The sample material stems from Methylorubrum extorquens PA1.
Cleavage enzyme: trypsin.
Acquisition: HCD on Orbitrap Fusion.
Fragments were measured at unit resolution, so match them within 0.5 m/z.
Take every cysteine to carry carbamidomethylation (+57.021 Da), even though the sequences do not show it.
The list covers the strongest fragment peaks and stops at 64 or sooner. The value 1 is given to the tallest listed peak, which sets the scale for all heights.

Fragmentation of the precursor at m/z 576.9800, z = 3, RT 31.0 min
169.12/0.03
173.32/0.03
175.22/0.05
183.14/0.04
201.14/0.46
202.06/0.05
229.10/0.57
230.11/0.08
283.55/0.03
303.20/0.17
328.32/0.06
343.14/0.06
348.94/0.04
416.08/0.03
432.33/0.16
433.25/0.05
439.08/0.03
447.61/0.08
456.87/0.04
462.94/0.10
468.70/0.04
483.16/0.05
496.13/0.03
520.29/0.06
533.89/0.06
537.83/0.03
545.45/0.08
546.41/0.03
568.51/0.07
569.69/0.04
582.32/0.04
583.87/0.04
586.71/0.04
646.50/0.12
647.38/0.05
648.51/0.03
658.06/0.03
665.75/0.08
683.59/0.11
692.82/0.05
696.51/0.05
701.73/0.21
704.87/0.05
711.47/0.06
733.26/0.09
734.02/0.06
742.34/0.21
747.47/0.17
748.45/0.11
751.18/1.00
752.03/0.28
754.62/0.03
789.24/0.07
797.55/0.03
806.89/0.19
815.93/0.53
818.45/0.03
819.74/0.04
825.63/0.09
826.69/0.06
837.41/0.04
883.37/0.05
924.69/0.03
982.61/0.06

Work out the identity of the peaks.
y1 175.22
y2 303.20
y3 432.33
y4 545.45
y5 646.50
y6 747.47
y7 818.45
y13^2+ 701.73
y14^2+ 751.18
y15^2+ 815.93
b2 229.10
b3 328.32
b10 982.61
a2 201.14
y14-18^2+ or y14-17^2+ 742.34
y15-18^2+ or y15-17^2+ 806.89
y3 13C 433.25
y4 13C 546.41
y5 13C 647.38
y6 13C 748.45

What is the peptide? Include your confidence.
VEVARPASTATTIEQR (confident)

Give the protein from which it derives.
DEAD-box ATP-dependent RNA helicase RhpA (KEC54_22425, A0AAX3WCS8), residues 205 to 220; the same sequence is also encoded elsewhere (other genes: 1).

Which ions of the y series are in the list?
y1, y2, y3, y4, y5, y6, y7, y13, y14 and y15.

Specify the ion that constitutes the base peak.
You are looking at y14^2+ at m/z 751.18, which corresponds to the last 14 residues (VARPASTATTIEQR), charge 2+.

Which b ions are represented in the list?
b2, b3 and b10.